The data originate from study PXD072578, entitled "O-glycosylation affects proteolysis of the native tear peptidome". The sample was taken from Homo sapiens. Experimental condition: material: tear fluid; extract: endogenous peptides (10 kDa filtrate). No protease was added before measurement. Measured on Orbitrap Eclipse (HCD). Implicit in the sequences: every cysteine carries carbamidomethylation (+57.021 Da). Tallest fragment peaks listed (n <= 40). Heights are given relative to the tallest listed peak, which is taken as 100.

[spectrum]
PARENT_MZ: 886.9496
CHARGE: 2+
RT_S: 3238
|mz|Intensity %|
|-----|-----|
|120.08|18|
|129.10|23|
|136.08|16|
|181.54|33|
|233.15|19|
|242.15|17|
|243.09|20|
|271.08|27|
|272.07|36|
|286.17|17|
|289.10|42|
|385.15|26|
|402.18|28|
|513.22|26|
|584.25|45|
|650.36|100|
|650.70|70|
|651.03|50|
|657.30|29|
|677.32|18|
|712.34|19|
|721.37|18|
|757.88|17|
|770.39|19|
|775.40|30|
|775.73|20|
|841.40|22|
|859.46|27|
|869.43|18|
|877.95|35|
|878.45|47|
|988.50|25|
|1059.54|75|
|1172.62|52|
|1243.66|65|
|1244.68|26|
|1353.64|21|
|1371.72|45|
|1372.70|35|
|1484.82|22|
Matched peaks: 233.15 is y2; 242.15 is int. IQ; 271.08 is b2-H2O; 272.07 is b2-NH3; 289.10 is b2; 385.15 is b3-NH3; 402.18 is b3; 513.22 is b4-NH3; 584.25 is b5-NH3; 677.32 is b12-NH3²⁺; 712.34 is b13-H2O²⁺; 859.46 is y8; 877.95 is prec-H2O²⁺; 878.45 is prec-NH3²⁺; 988.50 is y9; 1059.54 is y10; 1172.62 is y11; 1243.66 is y12; 1353.64 is b12-NH3; 1371.72 is y13; 1484.82 is y14
Call: QCIQAIAENRADAVTL
Match confidence: very strong, 99%
Modifications: only the fixed ones; Monoisotopic mass: 1771.8887 Da; Precursor mass error: -2.3 ppm; From protein: Lactotransferrin (LTF, P02788); Position in protein: 63-78; Protein's organism: Homo sapiens; Order taken from the database: Q1-C2, N9-V14, T15-L16